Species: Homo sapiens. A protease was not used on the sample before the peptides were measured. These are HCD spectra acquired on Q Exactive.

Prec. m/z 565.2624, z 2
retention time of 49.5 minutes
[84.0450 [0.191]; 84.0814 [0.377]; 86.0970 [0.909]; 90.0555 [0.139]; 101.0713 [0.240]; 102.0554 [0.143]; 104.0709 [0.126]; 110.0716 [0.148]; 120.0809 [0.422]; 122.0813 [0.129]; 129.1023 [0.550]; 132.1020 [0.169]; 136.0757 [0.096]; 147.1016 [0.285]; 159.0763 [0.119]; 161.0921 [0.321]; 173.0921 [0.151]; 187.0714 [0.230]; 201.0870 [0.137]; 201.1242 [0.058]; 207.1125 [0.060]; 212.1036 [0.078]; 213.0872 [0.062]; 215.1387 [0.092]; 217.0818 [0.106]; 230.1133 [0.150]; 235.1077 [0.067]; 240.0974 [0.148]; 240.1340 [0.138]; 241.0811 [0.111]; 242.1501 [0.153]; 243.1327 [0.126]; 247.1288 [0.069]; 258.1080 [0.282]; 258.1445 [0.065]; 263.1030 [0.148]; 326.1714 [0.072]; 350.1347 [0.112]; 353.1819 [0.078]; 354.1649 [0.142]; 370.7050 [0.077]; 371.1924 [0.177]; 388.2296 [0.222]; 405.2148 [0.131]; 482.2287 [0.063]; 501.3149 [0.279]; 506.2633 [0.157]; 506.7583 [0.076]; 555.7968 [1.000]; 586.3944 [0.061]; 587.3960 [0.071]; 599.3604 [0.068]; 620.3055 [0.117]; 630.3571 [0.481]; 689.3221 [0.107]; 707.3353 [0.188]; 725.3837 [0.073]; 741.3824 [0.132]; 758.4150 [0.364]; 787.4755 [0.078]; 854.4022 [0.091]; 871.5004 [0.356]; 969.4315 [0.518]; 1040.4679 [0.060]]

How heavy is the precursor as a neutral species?
Mass (neutral) 1128.510 Da, computed as (m/z − 1.00728) × 2.

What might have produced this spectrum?
  KEFSQSFDAA	confident

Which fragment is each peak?
* 969.4315 = b(8)
* 120.0809 = F immonium
* 84.0814 = K-NH3 immonium
* 161.0921 = y(2)
* 258.1080 = y(3)-H2O
* 101.0713 = Q immonium
* 84.0450 = E-H2O immonium
* 707.3353 = b(6)
* 102.0554 = E immonium
* 90.0555 = y(1)
* 240.1340 = b(2)-H2O
* 405.2148 = b(3)
* 620.3055 = b(5)
* 350.1347 = int SFD
* 689.3221 = b(6)-H2O
* 854.4022 = b(7)
* 258.1445 = b(2)
* 1040.4679 = b(9)

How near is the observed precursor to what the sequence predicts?
Calculated m/z 565.2617 implies an error of +1.3 ppm.

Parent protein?
Ubiquitin carboxyl-terminal hydrolase isozyme L5 (UCHL5, Q9Y5K5), residues 115 to 124.

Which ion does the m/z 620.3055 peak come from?
The peak at m/z 620.3055 is assigned to b(5), which represents the first 5 residues (KEFSQ), charge 1+.

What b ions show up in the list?
b2, b3, b5, b6, b7, b8 and b9.